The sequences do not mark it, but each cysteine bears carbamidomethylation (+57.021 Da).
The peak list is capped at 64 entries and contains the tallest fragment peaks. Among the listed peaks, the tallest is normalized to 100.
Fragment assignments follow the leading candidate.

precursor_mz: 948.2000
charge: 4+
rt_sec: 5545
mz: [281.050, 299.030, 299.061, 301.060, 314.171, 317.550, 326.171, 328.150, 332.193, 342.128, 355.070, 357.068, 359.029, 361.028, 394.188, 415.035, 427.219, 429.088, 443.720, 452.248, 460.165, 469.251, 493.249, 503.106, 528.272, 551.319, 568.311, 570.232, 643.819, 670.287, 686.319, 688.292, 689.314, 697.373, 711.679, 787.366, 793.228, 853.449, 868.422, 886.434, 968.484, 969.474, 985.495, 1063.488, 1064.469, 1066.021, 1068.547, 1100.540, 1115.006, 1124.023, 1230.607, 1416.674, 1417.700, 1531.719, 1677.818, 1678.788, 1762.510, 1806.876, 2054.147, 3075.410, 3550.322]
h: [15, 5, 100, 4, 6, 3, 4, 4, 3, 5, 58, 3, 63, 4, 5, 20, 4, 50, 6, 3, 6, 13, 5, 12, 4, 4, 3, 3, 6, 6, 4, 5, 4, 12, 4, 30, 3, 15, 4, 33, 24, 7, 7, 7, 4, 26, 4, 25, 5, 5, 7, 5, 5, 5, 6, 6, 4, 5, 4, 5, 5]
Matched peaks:
- y3, 332.19
- y4, 469.25
- y5, 568.31
- y6, 697.37
- y8, 853.45
- y9, 968.48
- y11, 1230.61
- y12, 1416.67
- y14, 1677.82
- y18^2, 1066.02
- b3, 328.15
- b4, 427.22
- b5, 528.27
- b6, 688.29
- b7, 787.37
- b8, 886.43
- b9, 985.50
- b10, 1100.54
- y19-17^2, 1115.01
- b6-18, 670.29
- b8-18, 868.42
- b27-17, 3075.41
- int(VVD), 314.17
- int(PEV), 326.17
- int(EDP), 342.13
- int(SQED), 460.17
- int(PEVTCV), 686.32
Matches:
#1 TPEVTCVVVDVSQEDPEVQFNWYVDGVEVHNAK as its M+1 isotope (0.65)
#2 TPEVTCVVVDVSQEDPEVQFN[+0.9840]WYVDGVEVHNAK (0.25)
The extra dalton could be deamidation or an isotope peak.
Neutral mass: 3788.771 Da (M+1 peak)

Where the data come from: The sample was sourced from Homo sapiens. Sample details: material: serum antibodies; clinical group: pemphigus; extract: desmoglein affinity-purified (bound) fraction; method: LC-MS/MS, Q Exactive Plus. Protease for the digest: trypsin. Fragmentation mode: HCD.